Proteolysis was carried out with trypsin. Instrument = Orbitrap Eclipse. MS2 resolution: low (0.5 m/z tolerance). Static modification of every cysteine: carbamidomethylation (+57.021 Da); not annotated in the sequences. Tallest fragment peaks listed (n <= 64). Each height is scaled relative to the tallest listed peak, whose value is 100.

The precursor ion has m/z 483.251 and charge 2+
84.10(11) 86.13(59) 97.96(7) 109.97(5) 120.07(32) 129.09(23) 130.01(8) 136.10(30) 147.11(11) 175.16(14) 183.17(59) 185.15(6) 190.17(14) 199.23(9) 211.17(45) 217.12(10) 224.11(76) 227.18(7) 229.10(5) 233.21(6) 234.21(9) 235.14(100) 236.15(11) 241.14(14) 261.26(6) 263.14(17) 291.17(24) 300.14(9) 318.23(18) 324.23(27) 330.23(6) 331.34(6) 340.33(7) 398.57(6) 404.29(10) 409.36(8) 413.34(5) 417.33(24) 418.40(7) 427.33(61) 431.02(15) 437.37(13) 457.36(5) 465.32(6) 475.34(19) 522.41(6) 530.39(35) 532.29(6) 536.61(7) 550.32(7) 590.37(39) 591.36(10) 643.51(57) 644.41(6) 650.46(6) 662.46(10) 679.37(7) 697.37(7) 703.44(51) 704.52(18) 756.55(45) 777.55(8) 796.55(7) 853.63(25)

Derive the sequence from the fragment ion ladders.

Precursor m/z 483.251, charge 2+, neutral mass 964.487 Da.

Start at 19.018 (water plus a proton) and follow the y series from the C-terminus:
y1 147.11: +128.09 = K/Q
y2 234.21: +87.10 = S
y3 291.17: +56.96 = G
y4 404.29: +113.12 = L/I
y5 475.34: +71.05 = A
y6 590.37: +115.03 = D
y7 703.44: +113.07 = L/I
Between the last y ion and the whole peptide (MH+): 262.05 = perhaps D + F, or D + M(+15.99), or M + M, or V + Y (order unknown)

The steps fix [gap 262.05]LDALGS(K/Q), where a mass stands for residues that they leave open. Mass does not tell L from I, so L stands for either.

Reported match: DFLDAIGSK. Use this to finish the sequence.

262.05 Da is DF, whose residues add up to 262.095.
The whole peptide comes to 964.487 Da, against 964.487 measured.

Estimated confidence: 99%
Annotation: y1 (147.11), y2 (234.21), y3 (291.17), y4 (404.29), y5 (475.34), y6 (590.37), y7 (703.44), b2 (263.14), y1-H2O (129.09), y2-NH3 (217.12), y5-H2O (457.36), a2 (235.14), immonium L/I (86.13), immonium F (120.07), y6+i (591.36), y7+i (704.52)